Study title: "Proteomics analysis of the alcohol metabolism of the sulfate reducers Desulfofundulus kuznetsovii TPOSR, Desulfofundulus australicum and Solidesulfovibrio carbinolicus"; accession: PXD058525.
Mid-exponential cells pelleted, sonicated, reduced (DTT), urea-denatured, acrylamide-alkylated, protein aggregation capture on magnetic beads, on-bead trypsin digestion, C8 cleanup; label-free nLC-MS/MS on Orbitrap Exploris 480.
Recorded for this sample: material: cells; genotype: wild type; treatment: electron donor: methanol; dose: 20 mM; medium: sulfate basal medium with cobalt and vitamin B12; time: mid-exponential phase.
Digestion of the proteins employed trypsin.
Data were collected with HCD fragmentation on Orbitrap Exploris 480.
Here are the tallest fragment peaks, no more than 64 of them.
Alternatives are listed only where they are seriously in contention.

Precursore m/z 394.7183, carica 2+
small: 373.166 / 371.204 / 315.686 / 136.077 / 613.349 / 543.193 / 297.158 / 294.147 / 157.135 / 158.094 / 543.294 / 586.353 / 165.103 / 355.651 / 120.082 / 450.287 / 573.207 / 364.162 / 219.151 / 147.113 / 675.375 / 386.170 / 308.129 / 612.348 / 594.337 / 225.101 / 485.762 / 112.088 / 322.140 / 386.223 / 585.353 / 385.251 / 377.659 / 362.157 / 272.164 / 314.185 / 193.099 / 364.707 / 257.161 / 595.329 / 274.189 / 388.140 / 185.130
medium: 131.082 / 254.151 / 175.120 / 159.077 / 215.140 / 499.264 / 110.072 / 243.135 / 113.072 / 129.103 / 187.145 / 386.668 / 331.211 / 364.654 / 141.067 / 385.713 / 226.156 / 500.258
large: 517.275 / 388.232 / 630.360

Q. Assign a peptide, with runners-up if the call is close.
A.
1) GTLEGGVR (secure, 99%)

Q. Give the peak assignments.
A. {"112.088": "immonium R-NH3", "131.082": "a_2", "141.067": "b_2-H2O", "158.094": "y_1-NH3", "159.077": "b_2", "175.120": "y_1", "187.145": "int(TL-CO)", "215.140": "int(TL)", "243.135": "int(LE)", "254.151": "b_3-H2O", "257.161": "y_2-NH3", "272.164": "b_3", "274.189": "y_2", "314.185": "y_3-NH3", "315.686": "y_6²⁺", "331.211": "y_3", "371.204": "y_4-NH3", "385.713": "precursor-H2O²⁺", "388.232": "y_4", "499.264": "y_5-H2O", "517.275": "y_5", "612.348": "y_6-H2O", "630.360": "y_6"}

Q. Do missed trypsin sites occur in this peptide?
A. There are none.

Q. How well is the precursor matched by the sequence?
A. Against the calculated m/z of 394.7167, the error is +4.1 ppm.

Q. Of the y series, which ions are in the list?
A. y1, y2, y3, y4, y5 and y6.